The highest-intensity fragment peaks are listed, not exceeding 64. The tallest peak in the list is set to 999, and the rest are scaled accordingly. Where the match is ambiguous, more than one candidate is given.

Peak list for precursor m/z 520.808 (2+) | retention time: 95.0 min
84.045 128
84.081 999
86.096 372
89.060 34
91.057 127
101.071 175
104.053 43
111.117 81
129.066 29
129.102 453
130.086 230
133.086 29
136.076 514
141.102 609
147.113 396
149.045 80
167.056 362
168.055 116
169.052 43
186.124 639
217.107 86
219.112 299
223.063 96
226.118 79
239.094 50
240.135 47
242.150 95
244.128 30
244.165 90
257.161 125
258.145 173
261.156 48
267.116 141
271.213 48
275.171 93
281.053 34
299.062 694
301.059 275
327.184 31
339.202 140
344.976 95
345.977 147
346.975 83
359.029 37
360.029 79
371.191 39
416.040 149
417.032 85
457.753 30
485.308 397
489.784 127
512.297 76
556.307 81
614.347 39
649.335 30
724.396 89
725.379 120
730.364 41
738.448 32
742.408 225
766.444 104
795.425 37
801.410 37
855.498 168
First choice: K[Carbamidomethyl]IQEPLQK (0.45) or [Carbamidomethyl]-KIQEPLQK (0.45)
Protein match: Protein phosphatase CheZ (cheZ, O24976); Residues: 125-132; Measured neutral mass: 1039.601 Da
Interpreted peaks (first sequence): 147.11 y1, 275.17 y2, 485.31 y4, 614.35 y5, 742.41 y6, 855.50 y7, 556.31 b4, 327.18 b5 2+, 766.44 b6, 129.10 y1-H2O, 130.09 y1-NH3, 257.16 y2-H2O, 258.15 y2-NH3, 724.40 y6-H2O, 725.38 y6-NH3, 271.21 a2, 738.45 a6, 512.30 prec-NH3 2+, 339.20 int. PLQ, 371.19 int. IQE, 84.05 imm. E-H2O, 84.08 imm. K-NH3, 86.10 imm. L/I, 101.07 imm. Q

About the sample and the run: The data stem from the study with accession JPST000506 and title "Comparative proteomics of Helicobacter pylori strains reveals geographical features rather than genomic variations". The sample: organism: Helicobacter pylori. The peptides result from digestion with trypsin.